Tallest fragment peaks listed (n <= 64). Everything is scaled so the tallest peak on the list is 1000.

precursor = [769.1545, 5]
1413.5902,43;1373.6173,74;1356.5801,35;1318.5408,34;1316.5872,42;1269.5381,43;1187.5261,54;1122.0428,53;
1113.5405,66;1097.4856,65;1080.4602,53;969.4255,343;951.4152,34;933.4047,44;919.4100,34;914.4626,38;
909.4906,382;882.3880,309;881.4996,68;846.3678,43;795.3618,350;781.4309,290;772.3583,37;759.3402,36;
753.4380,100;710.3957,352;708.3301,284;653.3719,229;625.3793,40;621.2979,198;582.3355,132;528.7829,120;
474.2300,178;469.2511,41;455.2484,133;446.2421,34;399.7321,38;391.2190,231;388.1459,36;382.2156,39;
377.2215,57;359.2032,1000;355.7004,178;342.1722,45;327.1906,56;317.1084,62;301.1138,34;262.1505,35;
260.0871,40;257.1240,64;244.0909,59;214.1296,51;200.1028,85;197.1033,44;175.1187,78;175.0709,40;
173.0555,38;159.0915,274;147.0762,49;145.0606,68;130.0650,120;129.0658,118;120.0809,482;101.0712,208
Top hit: GRPASLAGAQFGGSGLEDRPSSGSWGSGDQSSSSFDPSR
Match probability: 0.99
Close rivals: -
Modifications: none; Chemical formula: C159H241N51O61; Matched intensity: 91%; Protein: Transcription factor E2-alpha (TCF3, P15923); Residues: 35-73; Protein's organism: Homo sapiens; Neutral mass: 3840.736 Da
Labelled peaks: y1 175.12 | y2 262.15 | y3 359.20 | y4 474.23 | y5 621.30 | y6 708.33 | y7 795.36 | y8 882.39 | y9 969.43 | y10 1097.49 | y12 1269.54 | y14 1413.59 | b2 214.13 | b4 382.22 | b5 469.25 | b6 582.34 | b7 653.37 | b7^2 327.19 | b8 710.40 | b8^2 355.70 | b9 781.43 | b9^2 391.22 | b10 909.49 | b10^2 455.25 | b11^2 528.78 | b19^2 914.46 | b24^2 1122.04 | y9-H2O 951.42 | y10-NH3 1080.46 | b2-NH3 197.10 | b10-H2O^2 446.24 | a7 625.38 | a9 753.44 | a10 881.50 | internal-AG 129.07 | internal-GS 145.06 | internal-SS-CO 147.08 | internal-GD 173.06 | internal-SS 175.07 | internal-AQ 200.10 | internal-DQ 244.09 | internal-GAQ 257.12 | internal-SGD 260.09 | internal-GDQ 301.11 | internal-GSGD 317.11 | internal-SGDQ 388.15 | imm. Q 101.07 | imm. F 120.08 | imm. W 159.09

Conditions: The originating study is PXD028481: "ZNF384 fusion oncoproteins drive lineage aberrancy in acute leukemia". The sample is from Homo sapiens. Peptides were generated by digestion with trypsin. Instrument used: Q Exactive. Fragmentation used: HCD.